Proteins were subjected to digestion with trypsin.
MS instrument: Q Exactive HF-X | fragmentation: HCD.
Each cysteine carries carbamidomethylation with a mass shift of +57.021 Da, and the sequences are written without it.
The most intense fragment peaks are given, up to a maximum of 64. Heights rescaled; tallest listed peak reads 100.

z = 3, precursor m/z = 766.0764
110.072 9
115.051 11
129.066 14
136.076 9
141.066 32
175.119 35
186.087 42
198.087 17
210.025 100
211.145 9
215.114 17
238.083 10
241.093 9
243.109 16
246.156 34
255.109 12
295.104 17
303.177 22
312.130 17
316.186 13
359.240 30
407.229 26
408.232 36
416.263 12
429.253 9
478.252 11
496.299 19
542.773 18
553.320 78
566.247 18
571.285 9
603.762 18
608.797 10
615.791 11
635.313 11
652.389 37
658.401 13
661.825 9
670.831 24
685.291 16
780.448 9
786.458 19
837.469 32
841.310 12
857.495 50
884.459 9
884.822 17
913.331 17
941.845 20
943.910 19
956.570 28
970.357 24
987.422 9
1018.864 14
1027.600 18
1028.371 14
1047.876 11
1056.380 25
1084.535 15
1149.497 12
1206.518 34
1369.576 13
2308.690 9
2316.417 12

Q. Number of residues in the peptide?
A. Residues: 21.

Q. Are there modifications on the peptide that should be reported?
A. Yes; a diglycine remnant of ubiquitin on K17.

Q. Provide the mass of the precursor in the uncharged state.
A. 2295.207 Da [(m/z − 1.00728) × 3].

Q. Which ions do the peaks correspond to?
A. 175.12 (y1) | 246.16 (y2) | 303.18 (y3) | 416.26 (y4) | 429.25 (y7++) | 478.25 (b9++) | 542.77 (b10++) | 571.29 (b11++) | 635.31 (b12++) | 658.40 (y5) | 661.83 (b13-H2O++) | 670.83 (b13++) | 786.46 (y6) | 857.50 (y7) | 884.46 (b8) | 956.57 (y8) | 1027.60 (y9) | 1084.54 (b10)

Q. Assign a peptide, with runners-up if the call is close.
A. TSQRPVSQAEGQAVAQK[+114.0429]IGAR
Confidence: 99%

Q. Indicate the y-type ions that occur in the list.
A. y1, y2, y3, y4, y5, y6, y7, y8 and y9.

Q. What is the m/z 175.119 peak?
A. The ion y1 accounts for m/z 175.119: the last residue (R), charge 1+.

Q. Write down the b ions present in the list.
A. b8, b9, b10, b11, b12 and b13.

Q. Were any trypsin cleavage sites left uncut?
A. The peptide contains none.